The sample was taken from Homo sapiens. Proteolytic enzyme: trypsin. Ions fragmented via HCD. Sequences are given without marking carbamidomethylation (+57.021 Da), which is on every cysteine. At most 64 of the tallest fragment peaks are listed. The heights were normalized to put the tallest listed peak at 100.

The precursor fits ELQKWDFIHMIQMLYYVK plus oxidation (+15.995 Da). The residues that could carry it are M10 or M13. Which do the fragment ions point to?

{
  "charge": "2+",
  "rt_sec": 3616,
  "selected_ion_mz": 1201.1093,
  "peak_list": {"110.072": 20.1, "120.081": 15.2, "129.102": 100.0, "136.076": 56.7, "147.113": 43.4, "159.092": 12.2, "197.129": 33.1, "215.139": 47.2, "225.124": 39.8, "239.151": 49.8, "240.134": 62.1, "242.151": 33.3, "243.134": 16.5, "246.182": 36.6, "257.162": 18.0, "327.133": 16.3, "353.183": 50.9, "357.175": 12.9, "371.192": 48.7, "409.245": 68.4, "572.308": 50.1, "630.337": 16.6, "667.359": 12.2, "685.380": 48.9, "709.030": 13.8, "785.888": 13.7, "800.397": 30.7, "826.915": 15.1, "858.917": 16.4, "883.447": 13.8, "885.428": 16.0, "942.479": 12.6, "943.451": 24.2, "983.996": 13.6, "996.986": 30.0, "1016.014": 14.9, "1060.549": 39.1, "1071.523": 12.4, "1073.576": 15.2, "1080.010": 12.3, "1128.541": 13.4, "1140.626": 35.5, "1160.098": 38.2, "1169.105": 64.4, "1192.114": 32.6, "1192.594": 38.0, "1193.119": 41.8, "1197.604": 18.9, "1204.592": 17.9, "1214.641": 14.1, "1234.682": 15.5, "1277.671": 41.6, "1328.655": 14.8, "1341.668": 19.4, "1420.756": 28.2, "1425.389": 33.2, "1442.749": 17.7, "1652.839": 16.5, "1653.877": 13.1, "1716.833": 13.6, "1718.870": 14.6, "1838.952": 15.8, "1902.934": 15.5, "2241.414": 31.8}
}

The location is M13: ELQKWDFIHMIQM(ox)LYYVK. There is a fit between y(8) at 1073.576 and b(10) at 1328.655 and M13, and none between y(8) at 1073.576 and b(10) at 1328.655 and M10.

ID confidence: 0.99
Fragment matches: 147.113 y(1) | 246.182 y(2) | 409.245 y(3) | 572.308 y(4) | 1073.576 y(8) | 1341.668 y(10) | 1902.934 y(14) | 1016.014 y(15)²⁺ | 243.134 b(2) | 371.192 b(3) | 800.397 b(6) | 1060.549 b(8) | 1197.604 b(9) | 1328.655 b(10) | 1716.833 b(13) | 858.917 b(13)²⁺ | 996.986 b(15)²⁺ | 129.102 y(1)-H2O | 943.451 y(7)-NH3 | 1277.671 y(10)-CH4SO | 1071.523 y(16)-NH3²⁺ | 225.124 b(2)-H2O | 353.183 b(3)-H2O | 667.359 b(5)-H2O | 215.139 a(2) | 1169.105 prec-CH4SO²⁺ | 1192.114 prec-H2O²⁺ | 1192.594 prec-NH3²⁺ | 242.151 int LQ | 257.162 int QK | 327.133 int YY | 110.072 immonium H | 120.081 immonium F | 136.076 immonium Y | 159.092 immonium W